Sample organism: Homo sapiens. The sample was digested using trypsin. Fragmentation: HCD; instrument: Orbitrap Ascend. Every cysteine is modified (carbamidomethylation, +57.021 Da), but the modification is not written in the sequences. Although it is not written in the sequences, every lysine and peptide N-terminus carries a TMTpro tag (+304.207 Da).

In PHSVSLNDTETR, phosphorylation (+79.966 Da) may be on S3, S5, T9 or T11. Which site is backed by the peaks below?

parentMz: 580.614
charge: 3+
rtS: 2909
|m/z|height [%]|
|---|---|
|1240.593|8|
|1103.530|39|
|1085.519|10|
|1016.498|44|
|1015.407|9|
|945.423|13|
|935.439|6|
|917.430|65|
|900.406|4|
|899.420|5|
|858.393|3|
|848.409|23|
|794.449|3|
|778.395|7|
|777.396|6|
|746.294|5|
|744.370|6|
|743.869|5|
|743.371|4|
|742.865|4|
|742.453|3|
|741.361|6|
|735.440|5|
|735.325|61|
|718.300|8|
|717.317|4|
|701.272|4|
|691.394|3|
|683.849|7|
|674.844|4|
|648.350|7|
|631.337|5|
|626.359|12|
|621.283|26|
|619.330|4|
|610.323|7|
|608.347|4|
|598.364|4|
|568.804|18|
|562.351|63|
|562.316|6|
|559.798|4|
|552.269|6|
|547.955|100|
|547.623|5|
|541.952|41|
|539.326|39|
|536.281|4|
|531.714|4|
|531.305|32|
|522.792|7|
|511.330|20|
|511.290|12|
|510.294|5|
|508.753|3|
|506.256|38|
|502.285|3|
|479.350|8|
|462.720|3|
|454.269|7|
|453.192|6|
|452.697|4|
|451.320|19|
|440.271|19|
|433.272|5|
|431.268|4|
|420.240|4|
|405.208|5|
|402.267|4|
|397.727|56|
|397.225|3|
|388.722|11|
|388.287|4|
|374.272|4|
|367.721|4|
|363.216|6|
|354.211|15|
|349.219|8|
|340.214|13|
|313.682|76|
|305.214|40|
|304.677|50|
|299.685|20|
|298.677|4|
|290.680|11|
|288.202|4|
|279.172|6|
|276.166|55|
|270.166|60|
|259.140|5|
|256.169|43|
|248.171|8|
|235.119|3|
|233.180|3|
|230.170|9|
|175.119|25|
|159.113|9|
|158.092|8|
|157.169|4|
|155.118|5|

Ion evidence (b3(2+) at 313.682, b3 at 626.359 and y8 at 1015.407) fits S5, not S3. There is a fit between y4 at 506.256, y5 at 621.283 and y6 at 735.325 and S5, and none between y4 at 506.256, y5 at 621.283 and y6 at 735.325 and T9. A modification at S5 accounts for y2 at 276.166, y4 at 506.256 and y6 at 735.325, whereas one at T11 does not. S5 bears the modification, and the peptide is PHSVS[+79.9663]LNDTETR.

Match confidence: near certain, 99%
Matched peaks: y1-NH3 = 158.092; y1 = 175.119; y2-NH3 = 259.140; b2(2+) = 270.166; y2 = 276.166; b3-H2O(2+) = 304.677; cleaved tag = 305.214; b3(2+) = 313.682; b4-H2O(2+) = 354.211; b4(2+) = 363.216; a1 = 374.272; b5-H3PO4(2+) = 397.727; b1 = 402.267; y3 = 405.208; b6-H3PO4(2+) = 454.269; y4 = 506.256; y9-H3PO4(2+) = 508.753; b7-H3PO4(2+) = 511.290; a2 = 511.330; b2 = 539.326; parent-H3PO4(3+) = 547.955; y10-H3PO4(2+) = 552.269; b8-H3PO4(2+) = 568.804; a3 = 598.364; b3-H2O = 608.347; b9-H3PO4(2+) = 619.330; y5 = 621.283; b3 = 626.359; b10-H3PO4(2+) = 683.849; y6-H2O = 717.317; y6-NH3 = 718.300; y6 = 735.325; b5-H3PO4 = 794.449; y7 = 848.409; y8-H3PO4 = 917.430; y8 = 1015.407; y9-H3PO4 = 1016.498; y10-H3PO4 = 1103.530; y11-H3PO4 = 1240.593